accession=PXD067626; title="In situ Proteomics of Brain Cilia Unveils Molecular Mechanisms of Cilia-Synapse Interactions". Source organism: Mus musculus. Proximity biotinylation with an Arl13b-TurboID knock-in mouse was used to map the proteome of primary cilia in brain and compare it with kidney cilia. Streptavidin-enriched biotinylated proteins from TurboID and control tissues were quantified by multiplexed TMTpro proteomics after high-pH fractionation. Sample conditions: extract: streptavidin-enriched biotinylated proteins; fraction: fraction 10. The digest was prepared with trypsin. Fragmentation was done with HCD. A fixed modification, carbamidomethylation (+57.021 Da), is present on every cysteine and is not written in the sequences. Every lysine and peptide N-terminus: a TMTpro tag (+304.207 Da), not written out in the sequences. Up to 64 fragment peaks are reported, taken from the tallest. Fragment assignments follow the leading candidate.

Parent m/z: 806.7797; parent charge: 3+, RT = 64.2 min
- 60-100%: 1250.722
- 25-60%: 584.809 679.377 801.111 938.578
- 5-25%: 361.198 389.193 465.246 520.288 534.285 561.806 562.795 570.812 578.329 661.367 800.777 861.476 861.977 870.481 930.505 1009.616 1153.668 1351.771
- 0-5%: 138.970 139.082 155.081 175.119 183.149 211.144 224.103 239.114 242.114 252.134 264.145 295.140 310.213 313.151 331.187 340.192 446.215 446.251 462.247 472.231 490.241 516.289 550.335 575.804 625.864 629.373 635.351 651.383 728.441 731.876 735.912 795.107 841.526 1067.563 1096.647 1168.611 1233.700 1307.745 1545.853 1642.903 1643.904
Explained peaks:
y_1 +R 175.119
y_4 +NIN 516.289
y_5 +I 629.373
y_6 +V 728.441
y_7 +I 841.526
y_8 +P 938.578
y_9 +A 1009.616
y_10 +S 1096.647
y_11 +G 1153.668
y_12 +P 1250.722
y_12^2 625.864
y_13 +T 1351.771
y_15 +GH 1545.853
y_16 +P 1642.903
y_17^2 +P 870.481
b_1 +C 465.246
b_2 +L 578.329
b_3 +T 679.377
b_6 +PPG 930.505
b_7 +H 1067.563
b_7^2 534.285
b_8 +T 1168.611
b_8^2 584.809
y_12-NH3 1233.700
y_14-H2O^2 735.912
y_17-H2O^2 861.476
y_17-NH3^2 861.977
b_3-H2O 661.367
b_8-H2O^2 575.804
b_12-H2O^2 731.876
a_2 550.335
a_3 651.383
prec-H2O^3 800.777
prec-NH3^3 801.111
int PG 155.081
int PI-CO 183.149
int PI 211.144
int PGS-H2O 224.103
int HT 239.114
int PGS 242.114
int PPG 252.134
int PIV 310.213
int PGSA 313.151
int PPGH 389.193
int PPGHT 490.241
y_16 iso1 1643.904
Proposed peptides:
1. CLTPPGHTPGSAPIVININR (0.99)
Mods: only the fixed ones; Calculated mass: 2417.3174 Da; Bonds covered: 17 of 19; From protein: Plexin-A1 (Plxna1, P70206); Species: Mus musculus; Observed mass: 2417.317 Da; Residues whose order the peaks leave open: N17-N19